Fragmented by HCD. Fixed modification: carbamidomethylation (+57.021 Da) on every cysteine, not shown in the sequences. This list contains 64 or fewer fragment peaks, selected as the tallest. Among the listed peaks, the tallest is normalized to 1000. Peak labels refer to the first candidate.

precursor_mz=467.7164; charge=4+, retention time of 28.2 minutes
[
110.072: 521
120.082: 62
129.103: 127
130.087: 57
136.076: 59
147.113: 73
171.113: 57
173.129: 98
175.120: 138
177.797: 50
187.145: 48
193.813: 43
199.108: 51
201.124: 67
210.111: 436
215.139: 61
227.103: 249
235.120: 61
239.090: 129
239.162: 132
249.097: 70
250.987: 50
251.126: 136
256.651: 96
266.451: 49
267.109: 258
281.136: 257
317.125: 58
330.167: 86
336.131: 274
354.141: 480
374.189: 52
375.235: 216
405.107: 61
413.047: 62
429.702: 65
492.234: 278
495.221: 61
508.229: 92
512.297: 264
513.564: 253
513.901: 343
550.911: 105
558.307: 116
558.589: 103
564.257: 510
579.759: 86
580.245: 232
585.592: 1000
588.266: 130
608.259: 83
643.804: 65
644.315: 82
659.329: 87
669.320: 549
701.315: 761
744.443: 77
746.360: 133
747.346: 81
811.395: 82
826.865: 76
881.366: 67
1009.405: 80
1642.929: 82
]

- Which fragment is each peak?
  175.12 → y1
375.24 → y3
512.30 → y4
256.65 → y4²⁺
659.33 → y5
746.36 → y6
495.22 → y8²⁺
588.27 → y9²⁺
701.32 → y11²⁺
513.56 → y12³⁺
585.59 → y14³⁺
201.12 → b2
330.17 → b3
579.76 → y9-NH3²⁺
669.32 → y11-CH4SO²⁺
173.13 → a2
336.13 → SEH-H2O internal
354.14 → SEH internal
110.07 → imm H
513.90 → y12³⁺+i

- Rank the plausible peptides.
  LSEHPEWNESM[+15.9949]HSLR
Conf.: 0.99